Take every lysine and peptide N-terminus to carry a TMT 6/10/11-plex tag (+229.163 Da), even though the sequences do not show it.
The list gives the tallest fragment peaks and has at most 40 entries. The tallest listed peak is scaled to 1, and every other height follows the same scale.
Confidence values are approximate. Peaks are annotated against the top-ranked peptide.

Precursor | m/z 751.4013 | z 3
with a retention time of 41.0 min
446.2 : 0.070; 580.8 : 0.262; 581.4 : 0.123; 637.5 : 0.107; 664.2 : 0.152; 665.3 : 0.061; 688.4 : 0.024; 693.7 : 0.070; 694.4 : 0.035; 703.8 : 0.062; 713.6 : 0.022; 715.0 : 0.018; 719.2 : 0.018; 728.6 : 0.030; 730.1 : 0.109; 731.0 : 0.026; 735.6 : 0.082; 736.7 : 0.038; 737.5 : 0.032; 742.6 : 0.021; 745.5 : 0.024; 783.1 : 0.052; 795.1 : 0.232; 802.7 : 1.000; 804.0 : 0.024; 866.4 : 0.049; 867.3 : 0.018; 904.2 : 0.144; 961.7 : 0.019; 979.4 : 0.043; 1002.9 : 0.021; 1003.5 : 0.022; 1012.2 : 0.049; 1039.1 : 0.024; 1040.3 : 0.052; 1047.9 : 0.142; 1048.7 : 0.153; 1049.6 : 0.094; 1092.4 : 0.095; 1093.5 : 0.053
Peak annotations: y6 at 664.2, y8 at 866.4, y9 at 979.4, y10 at 1092.4, y12^2 at 783.1, y14^2 at 904.2, b2 at 446.2, b4 at 688.4, b6^2 at 580.8, b7^2 at 637.5, b10^2 at 795.1, y6 M+1 at 665.3, y8 M+1 at 867.3, y10 M+1 at 1093.5
First choice: TDLEKDIISDT[Dehydrated]SGDFR - low / TDLEKDIISDTSGD[Dehydrated]FR - very low / TDLEKDIISDTS[Dehydrated]GDFR - very low
The fragments leave the site open.

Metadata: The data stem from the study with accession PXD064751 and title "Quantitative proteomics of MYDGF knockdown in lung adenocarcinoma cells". The analysed material came from Homo sapiens. Digestion enzyme: trypsin. Fragmentation: CID; instrument: Orbitrap Fusion Lumos. Fragment masses are of low resolution, good to about 0.5 m/z.